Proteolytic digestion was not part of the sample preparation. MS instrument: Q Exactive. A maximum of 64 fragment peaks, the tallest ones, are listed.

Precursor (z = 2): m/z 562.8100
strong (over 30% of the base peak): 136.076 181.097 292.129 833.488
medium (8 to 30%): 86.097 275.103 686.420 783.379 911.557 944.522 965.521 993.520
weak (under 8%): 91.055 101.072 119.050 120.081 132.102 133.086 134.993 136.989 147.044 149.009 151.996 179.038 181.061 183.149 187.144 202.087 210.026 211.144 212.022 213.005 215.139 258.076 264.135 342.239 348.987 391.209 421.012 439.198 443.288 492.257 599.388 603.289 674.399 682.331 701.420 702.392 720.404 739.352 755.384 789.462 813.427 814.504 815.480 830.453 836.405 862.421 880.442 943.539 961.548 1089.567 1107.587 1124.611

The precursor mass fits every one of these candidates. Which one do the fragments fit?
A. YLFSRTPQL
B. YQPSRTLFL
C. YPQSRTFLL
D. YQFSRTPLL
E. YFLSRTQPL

D

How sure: 0.99
Interpreted peaks: 132.10: y1, 342.24: y3, 443.29: y4, 599.39: y5, 686.42: y6, 833.49: y7, 961.55: y8, 292.13: b2, 439.20: b3, 682.33: b5, 783.38: b6, 993.52: b8, 815.48: y7-H2O, 943.54: y8-H2O, 944.52: y8-NH3, 275.10: b2-NH3, 862.42: b7-H2O, 264.14: a2, 755.38: a6, 965.52: a8, 1124.61: precursor, 183.15: internal-PL-CO, 211.14: internal-PL, 391.21: internal-FSR, 492.26: internal-FSRT, 86.10: L/I immonium, 101.07: Q immonium, 120.08: F immonium, 136.08: Y immonium